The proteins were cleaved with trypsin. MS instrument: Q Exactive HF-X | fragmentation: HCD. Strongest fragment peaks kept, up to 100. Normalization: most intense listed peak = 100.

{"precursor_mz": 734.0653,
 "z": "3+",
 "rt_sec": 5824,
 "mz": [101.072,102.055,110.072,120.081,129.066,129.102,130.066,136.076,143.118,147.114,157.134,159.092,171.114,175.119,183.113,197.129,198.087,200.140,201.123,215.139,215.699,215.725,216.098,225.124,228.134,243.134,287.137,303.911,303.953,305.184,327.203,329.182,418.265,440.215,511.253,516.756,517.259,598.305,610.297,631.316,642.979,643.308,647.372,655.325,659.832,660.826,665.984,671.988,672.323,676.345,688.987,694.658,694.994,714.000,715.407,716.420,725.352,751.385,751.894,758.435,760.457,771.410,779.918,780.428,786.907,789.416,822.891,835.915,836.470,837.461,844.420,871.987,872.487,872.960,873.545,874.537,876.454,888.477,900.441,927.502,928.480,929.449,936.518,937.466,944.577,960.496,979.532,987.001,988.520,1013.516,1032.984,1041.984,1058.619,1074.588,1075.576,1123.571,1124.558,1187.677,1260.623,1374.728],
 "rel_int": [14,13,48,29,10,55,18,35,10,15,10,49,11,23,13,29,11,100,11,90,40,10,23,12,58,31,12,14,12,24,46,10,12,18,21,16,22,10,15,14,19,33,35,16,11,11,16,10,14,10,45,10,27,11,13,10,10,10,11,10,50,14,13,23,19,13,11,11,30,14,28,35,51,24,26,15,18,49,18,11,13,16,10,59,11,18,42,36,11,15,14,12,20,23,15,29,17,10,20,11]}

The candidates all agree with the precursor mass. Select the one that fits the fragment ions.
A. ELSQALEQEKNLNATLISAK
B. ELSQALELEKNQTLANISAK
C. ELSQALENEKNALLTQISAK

It's C: ELSQALENEKNALLTQISAK.

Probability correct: 99%
What each peak is:
immonium Q	101.072
a1	102.055
y1-H2O	129.102
y1	147.114
y2-H2O	200.140
y2-NH3	201.123
a2	215.139
b2-H2O	225.124
b2	243.134
internal-SQA	287.137
y3	305.184
internal-LSQ	329.182
y4	418.265
b4-H2O	440.215
b5-H2O	511.253
y6	647.372
b12-H2O++	655.325
y13++	715.407
y7	760.457
y14-NH3++	771.410
y14++	779.918
y15++	836.470
y16++	871.987
y16++ 13C	872.487
y8	873.545
y17-NH3++	927.502
y9	944.577
y18++	979.532
y10	1058.619
b10-H2O	1124.558